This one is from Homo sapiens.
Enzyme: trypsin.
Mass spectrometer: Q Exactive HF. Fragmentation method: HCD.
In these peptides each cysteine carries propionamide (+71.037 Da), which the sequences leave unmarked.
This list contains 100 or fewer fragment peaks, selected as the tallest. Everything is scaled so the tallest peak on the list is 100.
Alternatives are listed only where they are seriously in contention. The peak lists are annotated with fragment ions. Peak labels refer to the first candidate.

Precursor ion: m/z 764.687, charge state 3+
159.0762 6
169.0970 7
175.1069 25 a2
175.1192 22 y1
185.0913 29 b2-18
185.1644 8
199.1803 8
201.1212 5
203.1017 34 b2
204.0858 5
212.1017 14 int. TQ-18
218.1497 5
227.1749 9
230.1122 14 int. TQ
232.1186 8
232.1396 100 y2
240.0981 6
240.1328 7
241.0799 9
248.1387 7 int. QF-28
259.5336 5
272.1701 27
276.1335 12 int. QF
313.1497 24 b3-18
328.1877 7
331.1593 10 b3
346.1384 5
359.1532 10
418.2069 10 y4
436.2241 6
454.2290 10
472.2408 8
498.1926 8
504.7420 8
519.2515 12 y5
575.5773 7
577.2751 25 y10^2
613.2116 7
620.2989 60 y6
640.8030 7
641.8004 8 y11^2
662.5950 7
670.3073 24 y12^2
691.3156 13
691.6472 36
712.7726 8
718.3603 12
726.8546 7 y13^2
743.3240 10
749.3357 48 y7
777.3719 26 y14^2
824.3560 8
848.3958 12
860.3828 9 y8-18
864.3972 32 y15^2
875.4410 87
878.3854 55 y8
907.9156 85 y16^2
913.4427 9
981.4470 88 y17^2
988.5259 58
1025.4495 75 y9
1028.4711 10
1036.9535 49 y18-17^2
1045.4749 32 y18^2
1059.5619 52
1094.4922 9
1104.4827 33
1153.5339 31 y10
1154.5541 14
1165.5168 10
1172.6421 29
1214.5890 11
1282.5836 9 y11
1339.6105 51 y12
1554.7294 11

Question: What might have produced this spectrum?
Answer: TTQFSCTLGEKFEETTADGR
Match confidence: almost certain, 99%
Alternative assignments: none in contention

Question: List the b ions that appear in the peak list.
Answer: b2 and b3.

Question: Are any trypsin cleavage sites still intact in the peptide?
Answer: n = 1; after K11.

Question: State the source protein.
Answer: Fatty acid-binding protein 5 (FABP5, Q01469), residues 62 to 81.

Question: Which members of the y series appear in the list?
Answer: y1, y2, y4, y5, y6, y7, y8, y9, y10, y11, y12, y13, y14, y15, y16, y17 and y18.